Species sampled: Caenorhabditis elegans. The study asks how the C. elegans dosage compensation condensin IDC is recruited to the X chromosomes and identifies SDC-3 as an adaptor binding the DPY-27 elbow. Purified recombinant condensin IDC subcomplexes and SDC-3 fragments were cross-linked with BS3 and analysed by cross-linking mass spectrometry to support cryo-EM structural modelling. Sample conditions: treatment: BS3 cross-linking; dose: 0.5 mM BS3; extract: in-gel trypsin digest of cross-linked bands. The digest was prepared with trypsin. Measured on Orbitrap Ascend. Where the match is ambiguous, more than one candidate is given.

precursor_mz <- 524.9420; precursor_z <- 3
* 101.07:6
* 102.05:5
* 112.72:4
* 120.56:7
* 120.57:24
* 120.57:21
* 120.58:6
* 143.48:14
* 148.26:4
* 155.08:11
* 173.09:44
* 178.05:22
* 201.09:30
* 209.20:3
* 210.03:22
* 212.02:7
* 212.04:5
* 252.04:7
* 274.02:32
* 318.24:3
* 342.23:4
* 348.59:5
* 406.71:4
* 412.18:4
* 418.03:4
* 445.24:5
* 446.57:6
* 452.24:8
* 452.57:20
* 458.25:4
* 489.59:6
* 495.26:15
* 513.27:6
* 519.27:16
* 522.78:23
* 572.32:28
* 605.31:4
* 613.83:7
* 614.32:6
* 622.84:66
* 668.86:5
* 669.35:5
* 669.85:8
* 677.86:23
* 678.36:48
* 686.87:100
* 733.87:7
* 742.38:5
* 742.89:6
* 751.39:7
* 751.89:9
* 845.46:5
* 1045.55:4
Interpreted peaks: imm(Q) (101.07), imm(E) (102.05), a2 (173.09), b2 (201.09), b4-H2O (412.18), y12+++ (458.25), y9++ (522.78), y10++ (572.32), y11-H2O++ (613.83), y11++ (622.84), y12-H2O++ (677.86), y12-NH3++ (678.36), y12++ (686.87), y13-H2O++ (742.38), y13-H2O++ 13C (742.89), y13++ (751.39), y13++ 13C (751.89), y7 (845.46)
Candidates, best first:
1. AEQTVAQNKNRGEK (confidence 0.90)
Modified residues: none
Chemical formula: C63H109N23O24
Bond coverage: 6 of 13
Source protein: Mitotic chromosome and X-chromosome-associated protein mix-1 (mix-1, Q09591)
Location: 816-829
Precursor neutral mass: 1571.804 Da
Order not fixed by the main ion series: A6-Q7, N8-K14